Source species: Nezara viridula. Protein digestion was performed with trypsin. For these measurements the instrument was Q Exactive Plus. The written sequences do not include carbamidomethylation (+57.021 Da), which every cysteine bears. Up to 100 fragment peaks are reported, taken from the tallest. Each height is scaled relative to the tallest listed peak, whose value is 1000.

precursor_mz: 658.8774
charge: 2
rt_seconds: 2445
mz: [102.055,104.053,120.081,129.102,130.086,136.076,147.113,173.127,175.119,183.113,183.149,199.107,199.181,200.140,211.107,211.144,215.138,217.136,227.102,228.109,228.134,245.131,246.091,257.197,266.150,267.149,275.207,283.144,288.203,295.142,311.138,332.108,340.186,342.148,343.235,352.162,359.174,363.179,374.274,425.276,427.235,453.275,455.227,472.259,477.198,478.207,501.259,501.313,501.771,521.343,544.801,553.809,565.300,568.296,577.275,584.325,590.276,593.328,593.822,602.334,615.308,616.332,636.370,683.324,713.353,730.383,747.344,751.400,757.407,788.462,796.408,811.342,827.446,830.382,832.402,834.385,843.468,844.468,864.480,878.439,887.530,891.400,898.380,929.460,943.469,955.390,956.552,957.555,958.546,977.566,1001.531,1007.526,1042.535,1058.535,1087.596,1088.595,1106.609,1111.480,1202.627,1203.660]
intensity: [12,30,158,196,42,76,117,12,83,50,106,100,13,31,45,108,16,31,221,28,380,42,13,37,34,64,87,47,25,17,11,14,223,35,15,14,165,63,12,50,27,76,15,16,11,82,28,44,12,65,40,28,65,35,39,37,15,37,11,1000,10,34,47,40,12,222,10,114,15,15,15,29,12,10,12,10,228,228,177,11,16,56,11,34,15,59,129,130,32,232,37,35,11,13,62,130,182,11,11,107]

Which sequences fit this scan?
IPELIDDFVKK
Match confidence: very high, 99%

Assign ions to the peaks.
102.06 immonium E | 120.08 immonium F | 129.10 y1-H2O | 130.09 y1-NH3 | 147.11 y1 | 183.15 a2 | 199.11 internal PE-CO | 211.14 b2 | 227.10 internal PE | 257.20 y2-H2O | 275.21 y2 | 340.19 b3 | 374.27 y3 | 425.28 a4 | 453.28 b4 | 477.20 internal DDFV | 521.34 y4 | 544.80 y9-H2O++ | 553.81 y9++ | 568.30 internal PELID | 593.33 y10-H2O++ | 593.82 y10-NH3++ | 602.33 y10++ | 636.37 y5 | 683.32 internal PELIDD | 751.40 y6 | 796.41 b7 | 864.48 y7 | 943.47 b8 | 977.57 y8 | 1042.54 b9 | 1088.60 y9-H2O | 1106.61 y9 | 1203.66 y10

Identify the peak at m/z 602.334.
The signal at m/z 602.334 is annotated y10++: the last 10 residues (PELIDDFVKK), charge 2+.

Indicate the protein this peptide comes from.
Neuropeptide (NEZAVI_LOCUS15864, A0A9P0HV58), residues 152 to 162; it is shared, with other genes numbering 1.

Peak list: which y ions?
y1, y2, y3, y4, y5, y6, y7, y8, y9 and y10.